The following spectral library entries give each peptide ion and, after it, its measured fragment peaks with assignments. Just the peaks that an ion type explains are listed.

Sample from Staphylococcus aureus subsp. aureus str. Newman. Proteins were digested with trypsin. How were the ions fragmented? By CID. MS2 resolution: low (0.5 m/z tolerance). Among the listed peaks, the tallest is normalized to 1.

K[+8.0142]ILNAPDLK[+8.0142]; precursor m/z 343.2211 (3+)
m=240.6 h=0.660 <y4++>
m=383.2 h=0.493 <y3>
m=477.3 h=0.605 <b4>
m=480.3 h=1.000 <y4>
m=548.4 h=0.297 <b5>
Estimated probability: 98%

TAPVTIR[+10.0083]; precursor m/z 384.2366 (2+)
m=145.1 h=0.035 <a2>
m=173.1 h=0.062 <b2>
m=298.2 h=1.000 <y2>
m=375.1 h=0.034 <precursor-H2O++>
m=595.4 h=0.282 <y5>
Estimated probability: 98%

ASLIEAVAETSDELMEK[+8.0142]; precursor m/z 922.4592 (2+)
m=385.3 h=0.043 <b4>
m=415.3 h=0.107 <y3>
m=496.4 h=0.081 <b5-H2O>
m=514.4 h=0.037 <b5>
m=528.4 h=0.098 <y4>
m=567.5 h=0.084 <b6-H2O>
m=585.5 h=0.102 <b6>
m=639.5 h=0.057 <y5-H2O>
m=656.5 h=0.134 <a7>
m=657.4 h=0.082 <y5>
m=666.5 h=0.125 <b7-H2O>
m=684.5 h=0.243 <b7>
m=737.5 h=0.128 <b8-H2O>
m=755.4 h=0.285 <y6-NH3 or b8>
m=772.4 h=0.177 <y6>
m=841.6 h=0.040 <y7-H2O>
m=856.6 h=0.053 <a9>
m=859.5 h=0.520 <y7>
m=866.6 h=0.073 <b9-H2O>
m=884.7 h=0.185 <b9>
m=960.6 h=0.568 <y8>
m=967.7 h=0.089 <b10-H2O>
m=985.7 h=0.113 <b10>
m=1054.6 h=0.090 <b11-H2O>
m=1071.6 h=0.180 <y9-H2O>
m=1089.7 h=0.674 <y9>
m=1159.7 h=0.112 <a12>
m=1160.7 h=1.000 <y10>
m=1187.8 h=0.042 <b12>
m=1241.7 h=0.124 <y11-H2O>
m=1259.6 h=0.372 <y11>
m=1316.7 h=0.116 <b13>
m=1330.8 h=0.130 <y12>
m=1429.8 h=0.170 <b14>
m=1459.9 h=0.105 <y13>
m=1560.8 h=0.113 <b15>
m=1690.0 h=0.093 <b16>
Estimated probability: 99%

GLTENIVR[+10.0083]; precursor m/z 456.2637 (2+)
m=185.1 h=0.015 <y1>
m=284.2 h=0.035 <y2>
m=371.2 h=0.126 <y6++>
m=397.3 h=0.013 <y3>
m=447.3 h=1.000 <precursor-H2O++>
m=511.4 h=0.040 <y4>
m=628.4 h=0.017 <b6>
m=640.5 h=0.044 <y5>
m=709.4 h=0.010 <b7-H2O>
m=727.5 h=0.025 <b7>
m=741.5 h=0.105 <y6>
Estimated probability: 99%

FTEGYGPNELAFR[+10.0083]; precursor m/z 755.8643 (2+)
m=332.2 h=0.075 <y2>
m=360.2 h=0.032 <b3-H2O>
m=403.3 h=0.100 <y3>
m=516.5 h=0.074 <y4>
m=570.4 h=0.102 <a5>
m=580.3 h=0.203 <b5-H2O>
m=581.4 h=0.030 <b5-H2O 13C>
m=598.3 h=0.124 <b5>
m=599.3 h=0.056 <b5 13C>
m=631.8 h=0.131 <y11++>
m=637.3 h=0.069 <b6-H2O>
m=655.3 h=0.070 <b6>
m=741.5 h=0.029 <y6-H2O>
m=747.1 h=0.325 <precursor-H2O++>
m=856.6 h=0.324 <y7>
m=857.6 h=0.083 <y7 13C>
m=913.6 h=1.000 <y8>
m=914.6 h=0.356 <y8 13C>
m=1076.7 h=0.113 <y9>
m=1077.7 h=0.063 <y9 13C>
m=1108.7 h=0.032 <b10>
m=1133.7 h=0.241 <y10>
m=1134.7 h=0.094 <y10 13C>
m=1262.7 h=0.066 <y11>
m=1263.7 h=0.047 <y11 13C>
Estimated probability: 99%

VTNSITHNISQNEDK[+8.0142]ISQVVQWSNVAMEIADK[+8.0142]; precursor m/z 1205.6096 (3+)
m=785.7 h=0.319 <y7>
m=867.6 h=0.257 <b8>
m=902.2 h=0.717 <b16++>
m=980.5 h=0.446 <b9>
m=981.6 h=0.334 <b9 13C>
m=1031.8 h=0.322 <y18++>
m=1059.3 h=0.548 <b19++>
m=1085.7 h=0.502 <y10>
m=1086.6 h=0.322 <y10 13C>
m=1109.0 h=0.390 <b20++>
m=1173.0 h=1.000 <b21++ or y31+++>
m=1271.8 h=0.786 <y11>
m=1272.7 h=0.665 <y11 13C>
m=1309.5 h=0.350 <b23++>
m=1318.6 h=0.402 <y23++>
m=1382.7 h=0.285 <y12-NH3>
m=1399.7 h=0.506 <y12>
m=1400.7 h=0.467 <y12 13C>
m=1432.2 h=0.348 <y25++>
m=1438.8 h=0.276 <b13>
m=1439.8 h=0.249 <b13 13C>
m=1451.6 h=0.228 <b26++>
m=1499.0 h=0.459 <y13>
m=1500.0 h=0.354 <y13 13C>
m=1517.0 h=0.432 <b27++>
m=1551.2 h=0.618 <y27++>
m=1553.8 h=0.354 <b14>
m=1731.3 h=0.433 <b31++>
Estimated probability: 99%